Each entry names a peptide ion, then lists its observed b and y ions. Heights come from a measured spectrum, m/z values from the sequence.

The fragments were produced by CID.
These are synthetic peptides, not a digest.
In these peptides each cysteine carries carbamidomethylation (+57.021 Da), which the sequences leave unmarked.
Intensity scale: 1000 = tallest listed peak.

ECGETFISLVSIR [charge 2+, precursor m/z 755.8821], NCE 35
288.203 / 140 [y2]
290.081 / 60 [b2]
347.102 / 20 [b3]
375.235 / 490 [y3]
394.255 / 10 [y7(2+)]
474.303 / 340 [y4]
476.145 / 40 [b4]
518.313 / 30 [y9(2+)]
577.192 / 50 [b5]
582.835 / 50 [y10(2+)]
587.388 / 180 [y5]
611.346 / 40 [y11(2+)]
674.420 / 1000 [y6]
691.361 / 150 [y12(2+)]
724.261 / 260 [b6]
787.504 / 410 [y7]
837.345 / 200 [b7]
924.377 / 10 [b8]
934.572 / 360 [y8]
1035.620 / 320 [y9]
1037.461 / 70 [b9]
1136.529 / 150 [b10]
1164.662 / 10 [y10]
1221.684 / 130 [y11]
1223.561 / 90 [b11]
1336.645 / 50 [b12]

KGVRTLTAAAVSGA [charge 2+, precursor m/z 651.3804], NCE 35
234.108 / 80 [y3]
285.192 / 20 [b3]
333.177 / 60 [y4]
378.740 / 30 [b7(2+)]
404.214 / 40 [y5]
414.259 / 50 [b8(2+)]
441.293 / 60 [b4]
449.777 / 120 [b9(2+)]
475.251 / 30 [y6]
485.296 / 560 [b10(2+)]
509.288 / 30 [y11(2+)]
534.830 / 1000 [b11(2+)]
542.341 / 100 [b5]
546.288 / 40 [y7]
558.822 / 70 [y12(2+)]
578.346 / 510 [b12(2+)]
587.333 / 70 [y13(2+)]
606.857 / 640 [b13(2+)]
655.425 / 30 [b6]
756.473 / 40 [b7]
760.420 / 20 [y9]
827.510 / 80 [b8]
861.468 / 20 [y10]
898.547 / 140 [b9]
969.584 / 210 [b10]
1017.569 / 10 [y11]
1068.652 / 140 [b11]
1116.637 / 20 [y12]
1173.659 / 80 [y13]

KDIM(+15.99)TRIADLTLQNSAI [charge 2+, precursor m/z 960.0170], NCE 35
357.213 / 56 [b3]
532.273 / 111 [y5]
587.318 / 417 [b10(2+)]
637.842 / 56 [b11(2+)]
645.357 / 111 [y6]
657.872 / 56 [y12(2+)]
694.384 / 111 [b12(2+)]
708.396 / 28 [y13(2+)]
746.404 / 139 [y7]
758.414 / 250 [b13(2+)]
761.397 / 111 [b6]
781.914 / 56 [y14(2+)]
815.435 / 361 [b14(2+)]
838.456 / 111 [y15(2+)]
858.951 / 250 [b15(2+)]
859.488 / 361 [y8]
874.482 / 222 [b7]
894.470 / 1000 [b16(2+)]
895.969 / 167 [y16(2+)]
945.519 / 250 [b8]
1045.552 / 83 [y10]
1060.546 / 639 [b9]
1173.630 / 389 [b10]
1274.677 / 167 [b11]
1314.738 / 28 [y12]
1387.761 / 278 [b12]
1415.785 / 56 [y13]
1515.820 / 111 [b13]
1675.905 / 83 [y15]

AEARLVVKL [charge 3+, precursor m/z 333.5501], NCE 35
201.087 / 150 [b2]
320.692 / 20 [b6(2+)]
359.265 / 40 [y3]
364.263 / 20 [y6(2+)]
399.782 / 1000 [y7(2+)]
464.303 / 230 [y8(2+)]

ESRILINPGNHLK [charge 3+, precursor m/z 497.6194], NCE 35
147.113 / 20 [y1]
187.095 / 110 [b3(2+)]
199.132 / 30 [y3(2+)]
217.082 / 30 [b2]
260.197 / 40 [y2]
284.664 / 10 [y5(2+)]
300.179 / 30 [b5(2+)]
333.190 / 750 [y6(2+)]
356.721 / 40 [b6(2+)]
373.183 / 80 [b3]
390.212 / 360 [y7(2+)]
397.256 / 40 [y3]
413.743 / 140 [b7(2+)]
446.754 / 70 [y8(2+)]
462.269 / 70 [b8(2+)]
486.267 / 1000 [b4]
490.780 / 20 [b9(2+)]
503.296 / 120 [y9(2+)]
511.299 / 380 [y4]
547.801 / 30 [b10(2+)]
559.838 / 50 [y10(2+)]
568.320 / 220 [y5]
599.351 / 260 [b5]
616.331 / 120 [b11(2+)]
637.888 / 60 [y11(2+)]
665.373 / 980 [y6]
672.873 / 170 [b12(2+)]
681.404 / 270 [y12(2+)]
712.435 / 320 [b6]
779.416 / 160 [y7]
826.478 / 220 [b7]

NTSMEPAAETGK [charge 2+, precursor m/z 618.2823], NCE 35
216.098 / 240 [b2]
303.130 / 40 [b3]
305.182 / 80 [y3]
337.179 / 20 [y7(2+)]
434.170 / 150 [b4]
505.262 / 50 [y5]
510.737 / 50 [y10(2+)]
561.261 / 150 [y11(2+)]
563.213 / 410 [b5]
576.299 / 20 [y6]
660.266 / 130 [b6]
673.352 / 1000 [y7]
731.303 / 30 [b7]
802.340 / 650 [b8]
931.383 / 70 [b9]
933.435 / 500 [y9]
1020.467 / 930 [y10]
1032.430 / 30 [b10]
1089.452 / 30 [b11]

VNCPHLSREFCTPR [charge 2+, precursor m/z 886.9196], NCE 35
272.172 / 122 [y2]
373.219 / 146 [y3]
374.149 / 293 [b3]
471.202 / 73 [b4]
482.743 / 122 [b8(2+)]
483.235 / 683 [y7(2+)]
533.250 / 146 [y4]
583.293 / 122 [y9(2+)]
608.261 / 488 [b5]
620.798 / 122 [b10(2+)]
651.822 / 98 [y10(2+)]
680.318 / 732 [y5]
700.814 / 1000 [b11(2+)]
721.345 / 268 [b6]
751.337 / 219 [b12(2+)]
780.364 / 293 [y12(2+)]
799.864 / 415 [b13(2+)]
808.377 / 195 [b7]
809.361 / 317 [y6]
837.385 / 219 [y13(2+)]
964.478 / 171 [b8]
965.462 / 98 [y7]
1052.494 / 195 [y8]
1093.521 / 561 [b9]
1165.578 / 73 [y9]
1240.589 / 171 [b10]
1302.637 / 24 [y10]
1399.690 / 49 [y11]
1400.620 / 98 [b11]
1501.667 / 366 [b12]
1598.720 / 24 [b13]

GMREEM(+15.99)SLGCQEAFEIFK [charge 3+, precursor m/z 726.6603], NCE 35
268.658 / 45 [y4(2+)]
294.181 / 182 [y2]
342.192 / 45 [y5(2+)]
345.170 / 68 [b3]
375.649 / 23 [b6(2+)]
377.710 / 23 [y6(2+)]
407.265 / 159 [y3]
419.165 / 23 [b7(2+)]
442.232 / 91 [y7(2+)]
474.213 / 68 [b4]
475.707 / 386 [b8(2+)]
504.218 / 205 [b9(2+)]
506.261 / 91 [y8(2+)]
536.308 / 432 [y4]
584.233 / 386 [b10(2+)]
586.276 / 341 [y9(2+)]
603.255 / 182 [b5]
614.787 / 409 [y10(2+)]
648.263 / 477 [b11(2+)]
671.329 / 318 [y11(2+)]
683.376 / 705 [y5]
712.784 / 1000 [b12(2+)]
714.845 / 1000 [y12(2+)]
748.302 / 364 [b13(2+)]
750.291 / 205 [b6]
754.413 / 750 [y6]
788.363 / 136 [y13(2+)]
821.837 / 864 [b14(2+)]
837.323 / 341 [b7]
852.884 / 159 [y14(2+)]
883.456 / 682 [y7]
886.358 / 409 [b15(2+)]
917.405 / 136 [y15(2+)]
942.900 / 568 [b16(2+)]
950.407 / 591 [b8]
995.456 / 114 [y16(2+)]
1007.428 / 386 [b9]
1011.515 / 295 [y8]
1016.434 / 455 [b17(2+)]
1167.459 / 114 [b10]
1171.545 / 136 [y9]
1228.567 / 477 [y10]
1295.518 / 23 [b11]

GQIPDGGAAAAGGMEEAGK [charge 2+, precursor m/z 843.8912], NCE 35
299.171 / 30 [b3]
404.214 / 10 [y4]
533.257 / 20 [y5]
664.297 / 10 [y6]
694.809 / 1000 [y16(2+)]
696.331 / 80 [b8]
721.319 / 50 [y7]
751.351 / 200 [y17(2+)]
767.368 / 50 [b9]
778.340 / 150 [y8]
849.377 / 50 [y9]
909.442 / 70 [b11]
920.414 / 110 [y10]
966.464 / 20 [b12]
991.451 / 100 [y11]
1062.488 / 30 [y12]
1119.510 / 30 [y13]
1154.526 / 10 [b14]
1176.531 / 80 [y14]
1283.568 / 20 [b15]
1291.558 / 20 [y15]
1388.611 / 410 [y16]
1412.611 / 20 [b16]
1483.648 / 20 [b17]
1501.695 / 10 [y17]